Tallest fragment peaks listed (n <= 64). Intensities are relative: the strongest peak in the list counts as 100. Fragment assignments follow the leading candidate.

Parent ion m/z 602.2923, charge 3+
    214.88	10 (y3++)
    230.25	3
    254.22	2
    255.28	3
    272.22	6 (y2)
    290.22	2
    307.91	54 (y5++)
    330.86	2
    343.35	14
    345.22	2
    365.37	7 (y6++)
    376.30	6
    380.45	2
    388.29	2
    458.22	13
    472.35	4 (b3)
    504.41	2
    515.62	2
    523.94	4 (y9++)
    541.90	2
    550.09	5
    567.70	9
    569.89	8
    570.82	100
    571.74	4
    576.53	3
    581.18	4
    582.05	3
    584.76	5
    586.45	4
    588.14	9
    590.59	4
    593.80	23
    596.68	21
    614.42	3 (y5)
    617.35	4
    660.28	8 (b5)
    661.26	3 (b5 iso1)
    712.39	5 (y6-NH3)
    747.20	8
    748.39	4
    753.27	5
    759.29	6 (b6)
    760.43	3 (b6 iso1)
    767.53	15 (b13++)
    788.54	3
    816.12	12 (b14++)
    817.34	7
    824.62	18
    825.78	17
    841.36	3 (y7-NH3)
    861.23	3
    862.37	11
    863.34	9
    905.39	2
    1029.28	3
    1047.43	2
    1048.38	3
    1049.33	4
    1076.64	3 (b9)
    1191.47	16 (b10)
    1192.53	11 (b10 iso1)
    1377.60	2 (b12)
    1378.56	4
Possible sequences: {"(tmt)-AGNMGVGMEDGERPR": "99%"}
Modified residues: a TMT 6/10/11-plex tag on the N-terminus; Calculated monoisotopic mass: 1803.8559 Da; Precursor mass error: -0.5 ppm; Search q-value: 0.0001; Protein: Protein PRRC2A (Prrc2a, Q7TSC1); Position in protein: 1222-1236; Organism: Mus musculus; Precursor neutral mass: 1803.855 Da; Residues whose order the peaks leave open: A1-N3, M4-G5, G7-E9, G11-E12

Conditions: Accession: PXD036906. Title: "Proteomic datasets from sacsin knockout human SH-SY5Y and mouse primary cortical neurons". Taxonomy: Mus musculus. For digestion, trypsin was used. Fragmentation = CID. Fragment m/z values are accurate only to about 0.5.